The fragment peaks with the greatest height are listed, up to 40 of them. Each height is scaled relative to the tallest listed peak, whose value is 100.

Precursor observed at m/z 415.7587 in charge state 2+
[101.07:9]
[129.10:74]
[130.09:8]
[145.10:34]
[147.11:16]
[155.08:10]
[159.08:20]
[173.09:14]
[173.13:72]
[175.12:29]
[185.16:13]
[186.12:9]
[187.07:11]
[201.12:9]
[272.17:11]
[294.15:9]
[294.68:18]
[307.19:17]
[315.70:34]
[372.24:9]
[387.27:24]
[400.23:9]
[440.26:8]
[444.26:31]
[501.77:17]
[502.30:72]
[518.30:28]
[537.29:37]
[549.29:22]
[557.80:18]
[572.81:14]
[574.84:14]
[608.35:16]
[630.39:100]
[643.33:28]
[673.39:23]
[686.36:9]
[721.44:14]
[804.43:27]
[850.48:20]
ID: SLKDVLR, 0.99
PTMs: none
Chemical formula: C36H67N11O11
Mass error: +0.8 ppm
Source protein: Capsular exopolysaccharide family (Amuc_1413, B2UKW3)
Protein's organism: Akkermansia muciniphila
Precursor neutral mass: 829.503 Da
Fragment ions:
- 173.13: a2
- 175.12: y1
- 201.12: b2
- 307.19: y5-17^2+
- 315.70: y5^2+
- 372.24: y6^2+
- 387.27: y3
- 502.30: y4
- 630.39: y5

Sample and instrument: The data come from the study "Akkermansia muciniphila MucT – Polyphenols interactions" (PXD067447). Material from Akkermansia muciniphila ATCC BAA-835 was analysed. Sample conditions: strain: MucT (ATCC BAA-835); material: cells; medium: basal medium; treatment: vehicle control; time: 21 h. Digestion was done with trypsin. Instrument: Orbitrap Exploris 480, HCD.